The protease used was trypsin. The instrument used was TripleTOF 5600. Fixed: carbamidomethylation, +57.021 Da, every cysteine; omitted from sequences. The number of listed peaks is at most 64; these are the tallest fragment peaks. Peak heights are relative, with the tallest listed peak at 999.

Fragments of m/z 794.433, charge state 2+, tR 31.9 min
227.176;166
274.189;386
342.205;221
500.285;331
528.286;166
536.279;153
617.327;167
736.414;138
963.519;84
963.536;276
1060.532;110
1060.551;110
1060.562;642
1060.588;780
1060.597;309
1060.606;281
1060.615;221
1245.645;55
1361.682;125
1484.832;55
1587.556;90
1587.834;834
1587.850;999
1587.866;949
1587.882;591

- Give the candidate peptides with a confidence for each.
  {"LLDWPGGLTVFDVR": "99%"}

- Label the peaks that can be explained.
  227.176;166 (b2)
274.189;386 (y2)
342.205;221 (b3)
500.285;331 (none)
528.286;166 (b4)
536.279;153 (y4)
617.327;167 (none)
736.414;138 (y6)
963.519;84 (y9)
963.536;276 (none)
1060.532;110 (none)
1060.551;110 (none)
1060.562;642 (none)
1060.588;780 (y10)
1060.597;309 (none)
1060.606;281 (none)
1060.615;221 (none)
1245.645;55 (none)
1361.682;125 (y12)
1484.832;55 (none)
1587.556;90 (none)
1587.834;834 (none)
1587.850;999 (none)
1587.866;949 (p)
1587.882;591 (none)

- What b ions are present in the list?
  b2, b3 and b4.